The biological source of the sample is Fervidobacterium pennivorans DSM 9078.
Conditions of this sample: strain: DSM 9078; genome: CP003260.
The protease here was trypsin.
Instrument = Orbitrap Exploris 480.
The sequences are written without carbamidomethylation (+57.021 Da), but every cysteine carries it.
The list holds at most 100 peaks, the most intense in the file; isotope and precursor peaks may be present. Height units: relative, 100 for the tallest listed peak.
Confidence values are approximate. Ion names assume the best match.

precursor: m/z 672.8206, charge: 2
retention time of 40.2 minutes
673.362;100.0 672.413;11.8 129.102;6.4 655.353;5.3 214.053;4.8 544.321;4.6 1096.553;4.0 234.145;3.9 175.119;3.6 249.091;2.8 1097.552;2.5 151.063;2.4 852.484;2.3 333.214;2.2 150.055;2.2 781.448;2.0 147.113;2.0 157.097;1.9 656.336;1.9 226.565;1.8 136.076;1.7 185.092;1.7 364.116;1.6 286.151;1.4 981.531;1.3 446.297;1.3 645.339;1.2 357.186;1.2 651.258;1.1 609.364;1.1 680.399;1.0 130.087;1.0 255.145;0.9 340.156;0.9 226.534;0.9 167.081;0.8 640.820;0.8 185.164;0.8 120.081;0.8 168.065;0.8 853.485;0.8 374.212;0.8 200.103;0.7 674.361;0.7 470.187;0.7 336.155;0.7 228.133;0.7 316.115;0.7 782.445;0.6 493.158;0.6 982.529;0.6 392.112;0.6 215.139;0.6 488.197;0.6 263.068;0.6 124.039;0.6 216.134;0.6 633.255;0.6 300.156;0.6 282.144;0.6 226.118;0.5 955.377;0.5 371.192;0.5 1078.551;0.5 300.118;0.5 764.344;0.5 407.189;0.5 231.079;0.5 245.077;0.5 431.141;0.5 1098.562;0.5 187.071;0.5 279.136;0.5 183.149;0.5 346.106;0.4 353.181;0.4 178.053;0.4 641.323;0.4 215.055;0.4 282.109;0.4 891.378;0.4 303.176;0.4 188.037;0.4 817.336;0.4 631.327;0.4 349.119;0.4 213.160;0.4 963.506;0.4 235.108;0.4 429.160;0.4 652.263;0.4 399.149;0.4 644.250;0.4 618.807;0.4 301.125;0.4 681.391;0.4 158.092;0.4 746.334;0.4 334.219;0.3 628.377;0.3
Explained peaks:
y1-H2O	129.10
y1-NH3	130.09
immonium Y	136.08
y1	147.11
b2-CH4SO	185.09
y2-H2O	216.13
b2-H2O	231.08
y2	234.15
b2	249.09
b3-CH4SO	300.12
int. DEA	316.12
y3	333.21
y3 13C	334.22
int. TAY	336.16
b3-H2O	346.11
b3	364.12
int. M[Oxidation]DE	392.11
b4-CH4SO	429.16
y4	446.30
b4	493.16
y5	609.36
parent-CH4SO++	640.82
parent-CH4SO++ 13C	641.32
y6	680.40
y7	781.45
y7 13C	782.45
y8	852.48
y8 13C	853.49
y9-H2O	963.51
y9	981.53
y9 13C	982.53
y10-H2O	1078.55
y10	1096.55
y10 13C	1097.55
y10 13C2	1098.56
Proposed sequence: TM[Oxidation]DEATAYIVSK
ID confidence: very strong
PTMs: oxidation on M2
Mass error: -0.9 ppm
Share of listed intensity explained: 22%
Backbone bonds with an ion: 10 of 11
Measured neutral mass: 1343.627 Da
Residues the ladder does not order: T1-M2